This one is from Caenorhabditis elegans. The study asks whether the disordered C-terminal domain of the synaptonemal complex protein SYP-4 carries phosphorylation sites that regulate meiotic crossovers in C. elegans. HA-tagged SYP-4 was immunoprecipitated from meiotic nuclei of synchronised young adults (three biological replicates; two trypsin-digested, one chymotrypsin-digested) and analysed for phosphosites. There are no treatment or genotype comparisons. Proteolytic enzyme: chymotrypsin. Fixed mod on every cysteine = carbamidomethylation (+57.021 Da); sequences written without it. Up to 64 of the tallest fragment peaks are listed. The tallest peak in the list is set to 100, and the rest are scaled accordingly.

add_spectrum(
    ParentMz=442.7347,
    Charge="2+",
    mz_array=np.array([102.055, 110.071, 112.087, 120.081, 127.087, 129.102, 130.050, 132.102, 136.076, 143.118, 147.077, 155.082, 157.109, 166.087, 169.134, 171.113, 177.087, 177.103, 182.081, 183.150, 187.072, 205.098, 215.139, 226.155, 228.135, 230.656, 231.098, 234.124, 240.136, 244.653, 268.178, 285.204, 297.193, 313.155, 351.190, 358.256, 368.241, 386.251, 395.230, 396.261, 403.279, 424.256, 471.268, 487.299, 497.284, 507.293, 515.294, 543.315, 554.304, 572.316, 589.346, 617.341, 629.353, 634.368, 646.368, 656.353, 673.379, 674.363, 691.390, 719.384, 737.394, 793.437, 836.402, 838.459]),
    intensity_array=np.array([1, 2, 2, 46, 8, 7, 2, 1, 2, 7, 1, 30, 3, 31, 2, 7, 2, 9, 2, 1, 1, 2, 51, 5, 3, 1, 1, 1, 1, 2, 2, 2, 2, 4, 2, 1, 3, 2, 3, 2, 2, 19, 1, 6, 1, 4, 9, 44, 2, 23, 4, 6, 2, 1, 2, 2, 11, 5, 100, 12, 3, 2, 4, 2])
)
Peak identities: 691.390 -> a6, 120.081 -> F immonium, 166.087 -> y1, 572.316 -> b5, 719.384 -> b6, 515.294 -> b4, 487.299 -> a4, 313.155 -> y2, 368.241 -> b3-18, 386.251 -> b3, 554.304 -> b5-18, 112.087 -> R-17 immonium, 285.204 -> b2, 268.178 -> b2-17, 351.190 -> b6-18^2, 358.256 -> a3, 497.284 -> b4-18, 102.055 -> E immonium
First choice: RKTEGFF (firm, 99%)
Mods: none; Formula: C41H61N11O11; Monoisotopic mass: 883.4552 Da; Precursor error: -0.4 ppm; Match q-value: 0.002; Protein match: WD repeat-containing protein 55 (3E324, G5EEZ4); Residues: 327-333; Protein's organism: Caenorhabditis elegans; Measured neutral mass: 883.455 Da; Cleavage: one end was not made by the enzyme; Residues the ladder does not order: R1-K2